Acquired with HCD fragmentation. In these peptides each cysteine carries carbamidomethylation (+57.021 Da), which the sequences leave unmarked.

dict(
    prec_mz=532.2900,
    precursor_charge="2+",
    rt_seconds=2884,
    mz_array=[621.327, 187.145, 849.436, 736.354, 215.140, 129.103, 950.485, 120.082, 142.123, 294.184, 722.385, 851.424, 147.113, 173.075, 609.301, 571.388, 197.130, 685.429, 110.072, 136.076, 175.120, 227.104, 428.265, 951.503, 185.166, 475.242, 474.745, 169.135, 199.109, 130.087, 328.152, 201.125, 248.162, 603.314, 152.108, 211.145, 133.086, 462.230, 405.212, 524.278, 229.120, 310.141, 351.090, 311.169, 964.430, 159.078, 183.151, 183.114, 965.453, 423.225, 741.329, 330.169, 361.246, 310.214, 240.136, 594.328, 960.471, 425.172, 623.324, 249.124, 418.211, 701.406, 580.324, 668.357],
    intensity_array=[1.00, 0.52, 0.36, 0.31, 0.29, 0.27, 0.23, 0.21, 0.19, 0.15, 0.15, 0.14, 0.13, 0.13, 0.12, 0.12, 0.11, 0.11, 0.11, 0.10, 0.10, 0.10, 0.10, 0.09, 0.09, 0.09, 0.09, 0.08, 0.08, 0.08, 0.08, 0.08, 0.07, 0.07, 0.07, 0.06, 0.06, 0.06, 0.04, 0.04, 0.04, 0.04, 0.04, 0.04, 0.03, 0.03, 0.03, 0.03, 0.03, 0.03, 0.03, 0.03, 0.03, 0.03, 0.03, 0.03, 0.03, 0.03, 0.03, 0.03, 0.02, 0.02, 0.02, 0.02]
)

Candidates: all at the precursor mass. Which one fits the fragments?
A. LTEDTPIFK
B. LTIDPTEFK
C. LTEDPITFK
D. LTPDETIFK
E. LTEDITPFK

B (LTIDPTEFK).

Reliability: very high
Peaks accounted for: 147.113 y1, 294.184 y2, 423.225 y3, 524.278 y4, 621.327 y5, 311.169 y5^2, 736.354 y6, 849.436 y7, 950.485 y8, 215.140 b2, 129.103 y1-H2O, 130.087 y1-NH3, 405.212 y3-H2O, 603.314 y5-H2O, 197.130 b2-H2O, 310.214 b3-H2O, 187.145 a2, 199.109 int PT, 201.125 int ID-CO, 229.120 int ID, 310.141 int PTE-H2O, 328.152 int PTE, 330.169 int TID, 120.082 Imm-F